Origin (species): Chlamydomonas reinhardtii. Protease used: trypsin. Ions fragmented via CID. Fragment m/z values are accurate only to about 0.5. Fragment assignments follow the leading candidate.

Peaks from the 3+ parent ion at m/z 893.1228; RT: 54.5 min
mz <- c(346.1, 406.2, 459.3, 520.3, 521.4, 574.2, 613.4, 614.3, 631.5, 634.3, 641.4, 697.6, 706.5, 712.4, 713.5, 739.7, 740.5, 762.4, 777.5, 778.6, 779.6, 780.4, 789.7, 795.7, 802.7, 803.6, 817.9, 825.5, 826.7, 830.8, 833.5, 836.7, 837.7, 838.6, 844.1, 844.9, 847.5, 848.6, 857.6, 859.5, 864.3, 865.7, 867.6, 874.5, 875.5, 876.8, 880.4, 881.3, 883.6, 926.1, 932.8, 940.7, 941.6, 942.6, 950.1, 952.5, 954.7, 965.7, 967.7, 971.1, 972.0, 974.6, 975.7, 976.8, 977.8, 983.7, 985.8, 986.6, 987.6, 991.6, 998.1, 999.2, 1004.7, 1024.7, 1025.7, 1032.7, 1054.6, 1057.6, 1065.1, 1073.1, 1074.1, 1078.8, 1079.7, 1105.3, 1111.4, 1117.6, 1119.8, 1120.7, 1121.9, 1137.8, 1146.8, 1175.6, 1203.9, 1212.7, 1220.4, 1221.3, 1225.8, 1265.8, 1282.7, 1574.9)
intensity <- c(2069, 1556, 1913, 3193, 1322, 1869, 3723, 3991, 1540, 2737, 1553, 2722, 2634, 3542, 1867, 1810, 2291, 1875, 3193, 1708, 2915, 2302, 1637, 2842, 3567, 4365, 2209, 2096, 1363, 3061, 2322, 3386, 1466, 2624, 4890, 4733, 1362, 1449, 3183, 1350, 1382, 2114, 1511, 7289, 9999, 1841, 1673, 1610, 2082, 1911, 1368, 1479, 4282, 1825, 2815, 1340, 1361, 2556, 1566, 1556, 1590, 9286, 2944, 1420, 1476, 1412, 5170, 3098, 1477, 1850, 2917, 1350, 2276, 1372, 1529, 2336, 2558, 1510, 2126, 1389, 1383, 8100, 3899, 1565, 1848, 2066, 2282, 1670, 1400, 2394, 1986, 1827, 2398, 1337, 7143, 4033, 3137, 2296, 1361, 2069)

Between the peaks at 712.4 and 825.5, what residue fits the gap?
Gap 113.1: leucine or isoleucine (L/I), residue mass 113.1.

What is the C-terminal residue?
The residue is arginine (R).

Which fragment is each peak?
ion	m/z
y5	712.4
y6 +I	825.5
y8 +VT	1025.7
y12^2	706.5
y18^2	1032.7
b5	614.3
b16^2	876.8
b18^2 +TI	983.7
b19^2 +Y	1065.1
b20^2 +Y	1146.8
b21^2 +N	1203.9
b16-H2O^2	867.6
y6 M+1	826.7

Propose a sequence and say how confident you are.
1. HVLYTVPEVVEAGEEVTIYYNPR - 99%

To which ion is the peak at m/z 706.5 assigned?
That's y12^2 at m/z 706.5, in other words the last 12 residues (AGEEVTIYYNPR), charge 2+.

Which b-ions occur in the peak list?
b5, b16, b18, b19, b20 and b21.